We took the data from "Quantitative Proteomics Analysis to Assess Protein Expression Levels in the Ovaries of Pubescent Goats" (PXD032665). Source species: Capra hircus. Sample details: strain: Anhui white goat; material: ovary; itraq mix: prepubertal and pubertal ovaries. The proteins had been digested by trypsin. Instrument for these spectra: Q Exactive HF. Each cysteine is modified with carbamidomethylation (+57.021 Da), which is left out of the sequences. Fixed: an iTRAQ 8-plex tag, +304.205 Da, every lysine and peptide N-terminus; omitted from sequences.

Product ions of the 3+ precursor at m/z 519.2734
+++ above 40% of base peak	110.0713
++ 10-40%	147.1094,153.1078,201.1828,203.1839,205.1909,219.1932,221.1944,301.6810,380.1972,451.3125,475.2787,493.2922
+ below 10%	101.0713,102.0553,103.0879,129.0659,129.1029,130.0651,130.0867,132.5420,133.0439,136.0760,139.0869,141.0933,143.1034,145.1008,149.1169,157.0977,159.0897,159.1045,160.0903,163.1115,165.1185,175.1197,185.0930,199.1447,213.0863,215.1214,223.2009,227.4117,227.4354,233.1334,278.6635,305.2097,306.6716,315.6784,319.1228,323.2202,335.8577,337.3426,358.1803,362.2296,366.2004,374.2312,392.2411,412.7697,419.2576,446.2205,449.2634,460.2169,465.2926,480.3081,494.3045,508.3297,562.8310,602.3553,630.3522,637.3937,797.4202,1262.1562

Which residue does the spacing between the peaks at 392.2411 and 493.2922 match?
Gap of 101.0511 observed, consistent with residue mass 101.0477 for threonine (T).

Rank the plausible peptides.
{"STHECWK": 0.98}

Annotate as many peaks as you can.
451.3125: y_1
637.3937: y_2
797.4202: y_3
392.2411: b_1
493.2922: b_2
630.3522: b_3
315.6784: b_3^2+
380.1972: b_4^2+
460.2169: b_5^2+
475.2787: b_2-H2O
306.6716: b_3-H2O^2+
465.2926: a_2
602.3553: a_3
102.0553: Imm-E
110.0713: Imm-H
133.0439: Imm-C(cam)
159.0897: Imm-W
305.2097: cleaved tag

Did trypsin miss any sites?
No missed cleavages.

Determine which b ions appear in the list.
b1, b2, b3, b4 and b5.

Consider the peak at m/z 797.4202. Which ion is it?
m/z 797.4202 is labelled y_3, which refers to the last 3 residues (CWK), charge 1+.